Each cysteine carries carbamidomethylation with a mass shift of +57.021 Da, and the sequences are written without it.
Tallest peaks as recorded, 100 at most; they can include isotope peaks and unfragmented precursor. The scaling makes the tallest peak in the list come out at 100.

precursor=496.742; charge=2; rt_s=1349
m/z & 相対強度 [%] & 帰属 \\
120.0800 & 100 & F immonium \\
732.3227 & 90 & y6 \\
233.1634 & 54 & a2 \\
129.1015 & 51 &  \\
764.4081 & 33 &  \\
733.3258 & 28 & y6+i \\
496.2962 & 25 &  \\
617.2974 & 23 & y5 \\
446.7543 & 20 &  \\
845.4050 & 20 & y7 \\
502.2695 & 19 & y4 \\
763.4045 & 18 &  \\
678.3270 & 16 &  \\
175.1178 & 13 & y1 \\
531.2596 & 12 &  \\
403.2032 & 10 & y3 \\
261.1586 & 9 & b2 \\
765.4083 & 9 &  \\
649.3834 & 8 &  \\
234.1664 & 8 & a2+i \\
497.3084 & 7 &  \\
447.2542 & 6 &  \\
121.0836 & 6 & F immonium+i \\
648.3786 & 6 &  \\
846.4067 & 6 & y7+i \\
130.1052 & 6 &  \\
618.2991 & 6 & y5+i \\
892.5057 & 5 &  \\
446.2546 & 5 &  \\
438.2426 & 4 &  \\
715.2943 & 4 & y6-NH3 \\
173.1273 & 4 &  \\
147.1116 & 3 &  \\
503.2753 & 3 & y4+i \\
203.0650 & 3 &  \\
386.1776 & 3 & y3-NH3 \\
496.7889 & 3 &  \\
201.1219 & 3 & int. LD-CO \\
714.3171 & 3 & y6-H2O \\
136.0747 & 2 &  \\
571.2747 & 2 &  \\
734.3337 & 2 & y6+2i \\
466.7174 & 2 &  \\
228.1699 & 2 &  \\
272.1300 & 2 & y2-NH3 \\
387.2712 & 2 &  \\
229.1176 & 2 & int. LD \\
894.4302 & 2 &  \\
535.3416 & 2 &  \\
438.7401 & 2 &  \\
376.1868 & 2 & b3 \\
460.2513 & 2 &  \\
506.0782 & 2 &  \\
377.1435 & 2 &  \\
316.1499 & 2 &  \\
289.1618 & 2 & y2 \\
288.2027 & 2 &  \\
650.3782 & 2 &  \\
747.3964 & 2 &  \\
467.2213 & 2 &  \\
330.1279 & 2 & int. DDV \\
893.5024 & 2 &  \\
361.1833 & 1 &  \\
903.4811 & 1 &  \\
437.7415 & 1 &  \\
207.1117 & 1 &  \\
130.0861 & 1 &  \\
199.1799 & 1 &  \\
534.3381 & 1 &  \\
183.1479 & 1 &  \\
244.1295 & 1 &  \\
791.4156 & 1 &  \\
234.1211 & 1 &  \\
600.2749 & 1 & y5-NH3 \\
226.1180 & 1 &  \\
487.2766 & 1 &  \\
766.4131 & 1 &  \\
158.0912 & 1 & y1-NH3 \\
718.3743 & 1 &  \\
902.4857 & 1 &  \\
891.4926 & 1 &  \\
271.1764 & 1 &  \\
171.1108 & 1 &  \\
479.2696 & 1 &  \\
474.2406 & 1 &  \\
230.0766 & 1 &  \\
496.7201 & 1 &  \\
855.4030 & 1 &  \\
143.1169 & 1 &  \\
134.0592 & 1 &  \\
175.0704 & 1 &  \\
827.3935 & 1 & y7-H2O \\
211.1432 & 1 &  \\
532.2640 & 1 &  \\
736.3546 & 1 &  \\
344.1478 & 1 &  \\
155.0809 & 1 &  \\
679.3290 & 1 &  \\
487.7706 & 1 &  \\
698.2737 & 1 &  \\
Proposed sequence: FLDDVNNR
Confidence: 99%
Modified residues: none; Formula: C42H65N13O15; Monoisotopic mass: 991.4723 Da; Cleavages seen: 7 of 7; Protein match: tRNA (32-2'-O)-methyltransferase regulator THADA (CELE_Y92H12A.5, W6RTG0); Residues: 582-589; Residues the ladder does not order: none

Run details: The origin of the sample is Caenorhabditis elegans. The sample: material: embryos; treatment: heat stress (26 °C); extract: GFP-Trap immunoprecipitation. For digestion, trypsin was used. Instrument: Orbitrap Exploris 480; fragmentation: HCD.